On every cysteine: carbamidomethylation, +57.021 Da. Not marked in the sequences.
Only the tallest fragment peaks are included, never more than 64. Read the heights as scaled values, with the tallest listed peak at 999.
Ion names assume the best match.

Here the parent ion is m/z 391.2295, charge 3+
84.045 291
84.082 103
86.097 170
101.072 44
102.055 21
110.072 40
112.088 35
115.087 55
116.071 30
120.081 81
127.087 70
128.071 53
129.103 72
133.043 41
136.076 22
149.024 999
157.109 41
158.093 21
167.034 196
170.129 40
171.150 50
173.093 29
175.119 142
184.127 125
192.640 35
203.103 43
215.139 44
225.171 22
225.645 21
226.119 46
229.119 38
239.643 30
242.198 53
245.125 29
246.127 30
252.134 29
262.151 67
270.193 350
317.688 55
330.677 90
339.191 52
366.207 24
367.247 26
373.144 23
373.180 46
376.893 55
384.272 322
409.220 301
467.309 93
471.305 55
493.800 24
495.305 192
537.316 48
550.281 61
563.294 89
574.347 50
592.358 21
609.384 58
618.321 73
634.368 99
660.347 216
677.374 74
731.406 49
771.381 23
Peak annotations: Imm-E-H2O at 84.045 | Imm-L/I at 86.097 | y1 at 175.119 | Imm-K-NH3 at 84.082 | y5 at 618.321 | a2 at 171.150 | y6 at 731.406 | y1-H2O at 157.109 | Imm-R-NH3 at 112.088 | y6^2 at 366.207 | Imm-E at 102.055 | y1-NH3 at 158.093
Best match: VVEILGKEER - fair, 70%; alternatively none of these - speculative, 30%

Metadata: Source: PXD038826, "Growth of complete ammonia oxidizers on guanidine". Source organism: Candidatus Nitrospira inopinata. The digestion used trypsin. MS/MS on Q Exactive HF, fragmentation by HCD.